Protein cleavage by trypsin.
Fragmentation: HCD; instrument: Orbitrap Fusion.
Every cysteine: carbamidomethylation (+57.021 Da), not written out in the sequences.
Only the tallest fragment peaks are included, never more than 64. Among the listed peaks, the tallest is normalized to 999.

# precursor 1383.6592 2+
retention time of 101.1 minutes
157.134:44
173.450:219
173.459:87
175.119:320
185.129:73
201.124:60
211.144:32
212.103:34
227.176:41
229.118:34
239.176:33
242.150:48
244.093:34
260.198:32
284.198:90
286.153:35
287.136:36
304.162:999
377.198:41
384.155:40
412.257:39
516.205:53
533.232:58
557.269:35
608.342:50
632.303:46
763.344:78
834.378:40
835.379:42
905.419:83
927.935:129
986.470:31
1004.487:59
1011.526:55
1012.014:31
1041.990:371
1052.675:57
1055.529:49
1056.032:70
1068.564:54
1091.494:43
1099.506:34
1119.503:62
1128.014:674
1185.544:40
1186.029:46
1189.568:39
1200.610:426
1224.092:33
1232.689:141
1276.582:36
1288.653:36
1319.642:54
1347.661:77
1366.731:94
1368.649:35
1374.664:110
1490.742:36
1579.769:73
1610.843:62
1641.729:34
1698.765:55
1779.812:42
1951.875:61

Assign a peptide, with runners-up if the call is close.
LAVIDGDVERGSFMSGQVAAMVNDER
ID confidence: 99%

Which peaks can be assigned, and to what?
175.12: y1
304.16: y2
533.23: y4
632.30: y5
763.34: y6
834.38: y7
905.42: y8
1004.49: y9
1189.57: y11
1641.73: y15
1698.77: y16
927.94: y17++
1041.99: y19++
1099.51: y20++
1128.01: y21++
1185.54: y22++
185.13: b2
284.20: b3
1068.56: b10
1490.74: b14
286.15: y2-H2O
287.14: y2-NH3
516.21: y4-NH3
986.47: y9-H2O
1119.50: y21-NH3++
157.13: a2
1374.66: prec-H2O++
201.12: internal ID-CO
229.12: internal ID
242.15: internal VAA
835.38: y7 iso1

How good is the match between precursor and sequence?
Error in ppm: -2.7 (calculated m/z 1383.6629).

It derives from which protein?
Putative enoyl-[acyl-carrier-protein] reductase II (fabI, D5RC53), residues 264 to 289.

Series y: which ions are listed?
y1, y2, y4, y5, y6, y7, y8, y9, y11, y15, y16, y17, y19, y20, y21 and y22.